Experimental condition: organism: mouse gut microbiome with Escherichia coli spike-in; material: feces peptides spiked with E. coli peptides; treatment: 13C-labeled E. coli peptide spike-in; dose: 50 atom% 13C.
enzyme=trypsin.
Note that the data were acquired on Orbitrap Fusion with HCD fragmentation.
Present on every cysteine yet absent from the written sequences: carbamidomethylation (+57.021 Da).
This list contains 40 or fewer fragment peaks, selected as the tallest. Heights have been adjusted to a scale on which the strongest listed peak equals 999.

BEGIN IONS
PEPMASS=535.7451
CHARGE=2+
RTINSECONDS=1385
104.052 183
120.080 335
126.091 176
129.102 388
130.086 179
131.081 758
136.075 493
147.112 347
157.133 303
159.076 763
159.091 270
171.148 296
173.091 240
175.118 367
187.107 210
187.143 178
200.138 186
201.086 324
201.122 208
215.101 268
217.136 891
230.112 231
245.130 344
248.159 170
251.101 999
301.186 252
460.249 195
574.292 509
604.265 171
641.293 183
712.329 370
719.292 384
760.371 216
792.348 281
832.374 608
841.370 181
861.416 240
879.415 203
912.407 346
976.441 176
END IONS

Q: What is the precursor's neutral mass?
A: Subtract 1.00728 from the m/z and multiply the result by 2: 1069.476 Da.

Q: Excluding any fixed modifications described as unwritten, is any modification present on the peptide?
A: None to report.

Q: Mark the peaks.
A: 147.112: y_1 +K, 248.159: y_2 +T, 641.293: y_5 +FDM, 712.329: y_6 +A, 841.370: y_7 +E, 912.407: y_8 +A, 159.076: b_2 +SA, 230.112: b_3 +A, 129.102: y_1-H2O, 130.086: y_1-NH3, 131.081: a_2, 104.052: M immonium, 120.080: F immonium

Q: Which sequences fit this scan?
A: SAAEAFDMTK (very strong, 99%)